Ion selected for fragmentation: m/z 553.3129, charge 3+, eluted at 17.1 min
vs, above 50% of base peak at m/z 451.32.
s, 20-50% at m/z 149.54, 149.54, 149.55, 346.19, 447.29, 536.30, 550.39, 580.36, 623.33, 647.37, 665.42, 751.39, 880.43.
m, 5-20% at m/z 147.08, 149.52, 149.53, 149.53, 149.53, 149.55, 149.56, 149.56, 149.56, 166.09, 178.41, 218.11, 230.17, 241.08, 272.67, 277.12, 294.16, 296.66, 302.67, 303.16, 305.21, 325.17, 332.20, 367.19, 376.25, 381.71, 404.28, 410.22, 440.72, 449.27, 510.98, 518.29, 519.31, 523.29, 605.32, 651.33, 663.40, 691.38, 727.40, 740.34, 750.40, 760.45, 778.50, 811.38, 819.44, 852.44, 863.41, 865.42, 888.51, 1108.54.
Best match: [TMTpro]-SGSSQELDVK[TMTpro] (confidence 99%)
Calculated mass: 1656.9180 Da
Intensity explained: 40%
Backbone bonds with an ion: 8 of 9
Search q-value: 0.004
Observed mass: 1656.917 Da
What each peak is:
451.32	y1+
550.39	y2+
665.42	y3+
778.50	y4+
449.27	b2+
536.30	b3+
623.33	b4+
751.39	b5+
880.43	b6+
1108.54	b8+
518.29	b3-H2O+
605.32	b4-H2O+
863.41	b6-NH3+
852.44	a6+
305.21	whole tag

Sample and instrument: Species of origin: Homo sapiens. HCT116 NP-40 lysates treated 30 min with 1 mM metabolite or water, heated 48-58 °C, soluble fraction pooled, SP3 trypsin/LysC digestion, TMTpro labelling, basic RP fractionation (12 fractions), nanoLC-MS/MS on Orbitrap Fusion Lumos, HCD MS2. Protease: trypsin. How were the spectra acquired? On Orbitrap Fusion Lumos, using HCD.